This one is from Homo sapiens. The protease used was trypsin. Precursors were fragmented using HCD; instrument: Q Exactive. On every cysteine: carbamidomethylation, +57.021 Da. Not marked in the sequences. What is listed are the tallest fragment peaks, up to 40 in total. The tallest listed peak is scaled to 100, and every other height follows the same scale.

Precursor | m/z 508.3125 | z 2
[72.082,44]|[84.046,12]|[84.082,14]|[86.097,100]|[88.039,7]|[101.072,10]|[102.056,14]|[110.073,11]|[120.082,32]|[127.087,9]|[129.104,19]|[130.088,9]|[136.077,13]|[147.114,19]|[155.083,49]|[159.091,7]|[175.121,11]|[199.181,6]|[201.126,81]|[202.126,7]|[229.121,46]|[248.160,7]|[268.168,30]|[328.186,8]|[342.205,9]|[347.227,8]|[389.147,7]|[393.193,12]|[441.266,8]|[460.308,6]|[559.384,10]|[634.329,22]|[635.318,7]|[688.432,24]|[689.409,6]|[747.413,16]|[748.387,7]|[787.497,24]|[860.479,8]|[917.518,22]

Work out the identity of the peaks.
147.114 is y1 +K, 248.160 is y2 +T, 347.227 is y3 +V, 460.308 is y4 +L, 559.384 is y5 +V, 688.432 is y6 +E, 787.497 is y7 +V, 229.121 is b2 +DL, 328.186 is b3 +V, 129.104 is y1-H2O, 130.088 is y1-NH3, 88.039 is a1, 201.126 is a2, 342.205 is internal LVE, 72.082 is immonium V, 84.046 is immonium E-H2O, 84.082 is immonium K-NH3, 86.097 is immonium L/I, 102.056 is immonium E, 202.126 is a2 13C

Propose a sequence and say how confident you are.
DLVEVLVTK
Estimated probability: 0.99

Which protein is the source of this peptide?
Myb-binding protein 1A (MYBBP1A, Q9BQG0), residues 830 to 838.

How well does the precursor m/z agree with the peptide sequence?
Error +14.1 ppm vs. calculated m/z 508.3053.

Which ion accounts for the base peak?
The signal at m/z 86.097 corresponds to immonium L/I, namely the immonium ion of leucine or isoleucine.

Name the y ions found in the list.
y1, y2, y3, y4, y5, y6 and y7.